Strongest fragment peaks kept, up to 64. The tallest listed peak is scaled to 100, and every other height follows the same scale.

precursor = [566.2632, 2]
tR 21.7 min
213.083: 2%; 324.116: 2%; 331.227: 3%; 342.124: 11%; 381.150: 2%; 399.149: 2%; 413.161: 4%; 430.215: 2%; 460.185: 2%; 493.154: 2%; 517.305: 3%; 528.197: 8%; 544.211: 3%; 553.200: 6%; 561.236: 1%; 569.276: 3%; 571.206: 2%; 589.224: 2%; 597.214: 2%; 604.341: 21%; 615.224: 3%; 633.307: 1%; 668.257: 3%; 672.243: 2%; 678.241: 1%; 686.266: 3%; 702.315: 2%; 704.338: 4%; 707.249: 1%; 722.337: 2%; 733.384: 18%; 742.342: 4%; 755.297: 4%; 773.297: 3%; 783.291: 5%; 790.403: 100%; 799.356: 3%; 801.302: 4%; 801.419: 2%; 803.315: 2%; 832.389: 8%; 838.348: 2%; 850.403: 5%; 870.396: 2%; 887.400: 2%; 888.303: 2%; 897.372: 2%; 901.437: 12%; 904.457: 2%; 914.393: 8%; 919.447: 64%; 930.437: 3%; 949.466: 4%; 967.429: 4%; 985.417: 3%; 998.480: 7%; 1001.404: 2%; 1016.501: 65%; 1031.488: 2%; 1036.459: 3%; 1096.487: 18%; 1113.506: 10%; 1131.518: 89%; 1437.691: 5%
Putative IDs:
1) DPEGESWIAK: 0.99
Intensity explained: 76%
Cleavages seen: 9 of 9
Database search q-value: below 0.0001
Protein: Glycine cleavage system H protein (PDIGIT_LOCUS14417, A0A9W4XRS4)
Organism: Periconia digitata
Fragment annotation: 213.08 is b(2), 324.12 is b(3)-H2O, 331.23 is y(3), 342.12 is b(3), 399.15 is b(4), 413.16 is PEGE internal, 517.31 is y(4), 528.20 is b(5), 597.21 is b(6)-H2O, 604.34 is y(5), 615.22 is b(6), 733.38 is y(6), 783.29 is b(7)-H2O, 790.40 is y(7), 801.30 is b(7), 901.44 is y(8)-H2O, 914.39 is b(8), 919.45 is y(8), 985.42 is b(9), 998.48 is y(9)-H2O, 1016.50 is y(9), 1131.52 is prec

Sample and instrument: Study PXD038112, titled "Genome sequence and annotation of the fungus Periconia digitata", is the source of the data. Species of origin: Periconia digitata. Sample conditions: strain: Y3 (CNCM I-4278); material: mycelium. Digest: trypsin. For these measurements the instrument was timsTOF Pro.